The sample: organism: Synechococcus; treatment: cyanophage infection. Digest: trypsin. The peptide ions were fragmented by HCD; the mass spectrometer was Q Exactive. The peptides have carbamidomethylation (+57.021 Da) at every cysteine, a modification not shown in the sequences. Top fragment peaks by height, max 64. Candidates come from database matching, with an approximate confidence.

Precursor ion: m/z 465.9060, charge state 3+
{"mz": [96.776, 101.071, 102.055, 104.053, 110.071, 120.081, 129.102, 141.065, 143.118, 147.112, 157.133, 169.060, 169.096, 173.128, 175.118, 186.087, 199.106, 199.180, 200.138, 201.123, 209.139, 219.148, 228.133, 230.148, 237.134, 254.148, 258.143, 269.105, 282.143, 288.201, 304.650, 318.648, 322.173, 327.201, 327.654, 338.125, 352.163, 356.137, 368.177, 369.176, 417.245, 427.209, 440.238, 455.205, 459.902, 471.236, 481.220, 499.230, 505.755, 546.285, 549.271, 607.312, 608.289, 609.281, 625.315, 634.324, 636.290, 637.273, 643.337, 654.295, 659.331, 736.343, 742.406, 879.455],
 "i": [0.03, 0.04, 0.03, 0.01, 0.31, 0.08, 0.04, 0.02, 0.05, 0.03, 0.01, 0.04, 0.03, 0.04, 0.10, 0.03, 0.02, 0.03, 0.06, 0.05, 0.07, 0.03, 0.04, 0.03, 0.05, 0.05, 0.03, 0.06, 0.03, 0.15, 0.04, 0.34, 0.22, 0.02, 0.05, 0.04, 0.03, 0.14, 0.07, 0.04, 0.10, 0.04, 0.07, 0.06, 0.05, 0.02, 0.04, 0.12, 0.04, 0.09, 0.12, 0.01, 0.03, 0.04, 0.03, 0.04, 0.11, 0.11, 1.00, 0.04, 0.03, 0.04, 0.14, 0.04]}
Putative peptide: QGLSMHVPEELR, very strong
Mods: none | Theoretical neutral mass: 1394.6976 Da | Intensity explained: 81% | Bonds covered: 11 of 11 | Precursor neutral mass: 1394.696 Da
Fragment assignments:
101.071,a1
102.055,imm E
104.053,imm M
110.071,imm H
169.060,b2-NH3
173.128,int LS-CO
175.118,y1
186.087,b2
201.123,int LS
209.139,int HV-CO
237.134,int HV
258.143,int GLS
269.105,int MH
282.143,b3-NH3
288.201,y2
318.648,b6-H2O(2+)
322.173,y5(2+)
327.654,b6(2+)
338.125,int SMH-H2O
356.137,int SMH
369.176,b4-NH3
417.245,y3
440.238,y7(2+)
455.205,int SMHV
459.902,p-H2O(3+)
499.230,b5-H2O
505.755,y8(2+)
546.285,y4
549.271,y9(2+)
625.315,y11-H2O(2+)
634.324,y11(2+)
636.290,b6-H2O
637.273,b6-NH3
643.337,y5
654.295,b6
736.343,b7-NH3
742.406,y6